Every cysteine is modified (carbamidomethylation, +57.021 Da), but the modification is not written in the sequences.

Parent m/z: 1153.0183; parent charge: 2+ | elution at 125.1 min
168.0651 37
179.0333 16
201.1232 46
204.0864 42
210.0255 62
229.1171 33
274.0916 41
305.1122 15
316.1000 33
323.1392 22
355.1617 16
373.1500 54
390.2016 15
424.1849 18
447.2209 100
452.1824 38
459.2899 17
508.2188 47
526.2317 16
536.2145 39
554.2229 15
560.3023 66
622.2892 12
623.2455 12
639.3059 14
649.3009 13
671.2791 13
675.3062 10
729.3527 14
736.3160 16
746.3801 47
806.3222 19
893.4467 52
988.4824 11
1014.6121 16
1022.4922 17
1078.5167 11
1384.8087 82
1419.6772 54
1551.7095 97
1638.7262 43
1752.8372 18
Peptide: EGFGYLSPDDTTEFWLGNEK
Assignment confidence: highly likely
Other possibilities: none
Precursor mass error: -0.1 ppm | Backbone bonds with an ion: 9 of 19 | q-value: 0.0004 | Neutral mass: 2304.022 Da
Explained peaks:
y4	447.2209
y13	1551.7095
y5	560.3023
b4-H2O	373.1500
y7	893.4467
y6	746.3801
int LS	201.1232
y14	1638.7262
b5-H2O	536.2145
y8	1022.4922
a5	526.2317
b5	554.2229
y3	390.2016
y6-NH3	729.3527
b6-H2O	649.3009

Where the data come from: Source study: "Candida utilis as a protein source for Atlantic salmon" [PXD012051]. The biological material was derived from Salmo salar. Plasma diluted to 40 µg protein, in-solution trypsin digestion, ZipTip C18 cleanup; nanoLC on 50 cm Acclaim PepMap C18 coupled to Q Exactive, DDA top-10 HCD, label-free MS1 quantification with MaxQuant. The peptides come from proteins digested with trypsin. Instrument | Q Exactive.